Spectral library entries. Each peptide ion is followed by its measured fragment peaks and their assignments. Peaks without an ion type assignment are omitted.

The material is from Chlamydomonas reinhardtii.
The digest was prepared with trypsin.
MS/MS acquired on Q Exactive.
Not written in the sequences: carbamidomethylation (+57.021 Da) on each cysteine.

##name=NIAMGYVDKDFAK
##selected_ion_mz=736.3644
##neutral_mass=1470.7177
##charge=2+
#MZ	Height	annotation
435.185	16	GYVD internal
608.342	14	y5
679.336	31	y12²⁺
706.353	25	y6-NH3
723.365	100	y6
822.431	44	y7
985.486	17	y8
1042.519	73	y9
1107.515	30	b10
1244.593	73	y11
Estimated confidence: 0.99